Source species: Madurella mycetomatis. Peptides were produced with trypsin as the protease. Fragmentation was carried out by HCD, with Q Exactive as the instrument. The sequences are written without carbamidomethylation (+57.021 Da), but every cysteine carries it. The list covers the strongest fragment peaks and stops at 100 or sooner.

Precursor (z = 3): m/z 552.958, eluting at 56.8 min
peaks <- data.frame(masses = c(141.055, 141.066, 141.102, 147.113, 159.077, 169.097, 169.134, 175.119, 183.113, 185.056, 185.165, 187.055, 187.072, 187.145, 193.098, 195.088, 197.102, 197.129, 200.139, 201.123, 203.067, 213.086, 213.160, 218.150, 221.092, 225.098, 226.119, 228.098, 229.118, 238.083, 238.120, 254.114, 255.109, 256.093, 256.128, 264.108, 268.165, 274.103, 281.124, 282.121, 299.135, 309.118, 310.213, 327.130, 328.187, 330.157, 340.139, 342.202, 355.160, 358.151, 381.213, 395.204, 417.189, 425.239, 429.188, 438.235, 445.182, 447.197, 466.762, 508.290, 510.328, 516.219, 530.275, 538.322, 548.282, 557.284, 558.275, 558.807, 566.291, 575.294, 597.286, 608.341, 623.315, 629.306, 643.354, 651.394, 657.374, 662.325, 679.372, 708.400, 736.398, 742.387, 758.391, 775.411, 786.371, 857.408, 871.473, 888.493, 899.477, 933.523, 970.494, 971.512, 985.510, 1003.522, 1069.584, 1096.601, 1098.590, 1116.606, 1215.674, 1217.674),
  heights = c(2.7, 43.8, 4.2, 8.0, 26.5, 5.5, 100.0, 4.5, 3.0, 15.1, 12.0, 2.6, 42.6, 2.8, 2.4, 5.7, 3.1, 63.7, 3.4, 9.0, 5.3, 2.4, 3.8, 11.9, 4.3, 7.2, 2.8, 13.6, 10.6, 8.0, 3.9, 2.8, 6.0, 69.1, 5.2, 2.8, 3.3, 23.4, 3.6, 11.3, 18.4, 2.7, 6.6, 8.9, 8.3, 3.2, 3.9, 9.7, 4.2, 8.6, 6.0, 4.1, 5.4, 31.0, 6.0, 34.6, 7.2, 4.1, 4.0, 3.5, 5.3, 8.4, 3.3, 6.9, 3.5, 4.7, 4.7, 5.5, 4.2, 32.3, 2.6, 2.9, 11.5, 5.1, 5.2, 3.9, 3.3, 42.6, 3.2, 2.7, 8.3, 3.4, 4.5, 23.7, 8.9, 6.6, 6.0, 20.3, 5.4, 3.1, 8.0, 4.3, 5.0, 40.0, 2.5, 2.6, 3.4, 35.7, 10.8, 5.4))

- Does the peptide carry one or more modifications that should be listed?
  No, none to report.

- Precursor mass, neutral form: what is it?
  It comes to 1655.852 Da, via (m/z − 1.00728) × 3.

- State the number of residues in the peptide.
  Length: 16 residues.

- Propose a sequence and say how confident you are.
  ADSAPVIDLLSHGYAK
Certainty: 99%

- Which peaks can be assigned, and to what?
  169.134 (internal-PV-28), 256.093 (b3-18), 197.129 (internal-PV), 187.072 (b2), 662.325 (y6), 1003.522 (y9), 1116.606 (y10), 438.235 (y4), 575.294 (y5), 425.239 (internal-PVID), 159.077 (a2), 775.411 (y7), 274.103 (b3), 888.493 (y8), 185.056 (internal-DS-18), 185.165 (internal-VI-28), 218.150 (y2), 282.121 (internal-SHG), 1215.674 (y11), 229.118 (internal-ID), 342.202 (internal-IDL), 201.123 (y2-17), 327.130 (b4-18), 358.151 (internal-HGY), 328.187 (internal-VID), 147.113 (y1), 225.098 (internal-SH), 445.182 (internal-SHGY), 538.322 (internal-PVIDL), 310.213 (internal-PVI), 429.188 (internal-HGYA), 381.213 (y3), 871.473 (y8-17), 195.088 (internal-HG), 169.097 (internal-AP), 558.807 (y10(2+)), 203.067 (internal-DS), 256.128 (internal-SAP), 985.510 (y9-18), 758.391 (y7-17), 221.092 (internal-GY), 141.102 (internal-AP-28), 395.204 (internal-LSHG), 238.120 (internal-SAP-18), 213.160 (internal-VI), 200.139 (y2-18), 1098.590 (y10-18), 268.165 (internal-APV), 197.102 (internal-SH-28), 608.341 (y11(2+)), 264.108 (internal-SHG-18), 193.098 (internal-GY-28)